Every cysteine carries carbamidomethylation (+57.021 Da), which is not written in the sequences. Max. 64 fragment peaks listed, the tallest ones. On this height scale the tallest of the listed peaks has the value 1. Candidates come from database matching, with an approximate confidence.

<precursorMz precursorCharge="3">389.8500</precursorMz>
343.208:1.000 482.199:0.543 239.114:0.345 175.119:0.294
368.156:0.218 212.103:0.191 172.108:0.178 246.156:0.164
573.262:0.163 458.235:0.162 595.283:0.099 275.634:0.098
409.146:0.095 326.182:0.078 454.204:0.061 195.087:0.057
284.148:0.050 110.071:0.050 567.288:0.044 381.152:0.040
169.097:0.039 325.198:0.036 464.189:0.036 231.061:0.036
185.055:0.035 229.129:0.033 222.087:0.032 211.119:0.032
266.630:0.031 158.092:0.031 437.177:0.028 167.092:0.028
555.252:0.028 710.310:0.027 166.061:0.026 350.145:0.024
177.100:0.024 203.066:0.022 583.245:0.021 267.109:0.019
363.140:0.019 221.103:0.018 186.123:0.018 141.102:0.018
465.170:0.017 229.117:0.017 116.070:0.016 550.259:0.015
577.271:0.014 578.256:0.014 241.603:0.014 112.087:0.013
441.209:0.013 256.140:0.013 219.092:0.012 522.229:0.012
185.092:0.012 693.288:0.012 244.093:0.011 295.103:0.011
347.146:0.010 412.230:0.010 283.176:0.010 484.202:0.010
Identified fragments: 343.208: y3+; 482.199: b4+; 239.114: b2+; 175.119: y1+; 368.156: b3+; 172.108: y3++; 246.156: y2+; 573.262: y5+; 458.235: y4+; 595.283: b5+; 326.182: y3-NH3+; 454.204: a4+; 110.071: Imm-H; 567.288: a5+; 381.152: int. HEN; 169.097: int. PA; 325.198: y3-H2O+; 464.189: b4-H2O+; 231.061: int. DD; 229.129: y2-NH3+; 211.119: a2+; 158.092: y1-NH3+; 555.252: y5-H2O+; 710.310: b6+; 350.145: b3-H2O+; 203.066: int. DD-CO; 267.109: int. HE; 363.140: int. HEN-H2O; 221.103: b2-H2O+; 141.102: int. PA-CO; 465.170: b4-NH3+; 229.117: int. ID; 577.271: b5-H2O+; 578.256: b5-NH3+; 241.603: b4++; 112.087: Imm-R-NH3; 441.209: y4-NH3+; 693.288: b6-NH3+; 244.093: int. EN; 347.146: b6-NH3++
Call: THENIDDPAR - almost certain
Mods: none
Chemical formula: C47H74N16O19
Mass error: -2.9 ppm
Bonds covered: 8 of 9
Precursor neutral mass: 1166.528 Da
Stretches of unproven order: T1-H2

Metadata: The sample: organism: Brassica napus; material: rapeseed protein isolate; extract: alkaline extraction, acid precipitation, soluble at pH 7.2, ultrafiltration 3 kDa. Digest: trypsin. Run on Orbitrap Exploris 480, fragmented with HCD.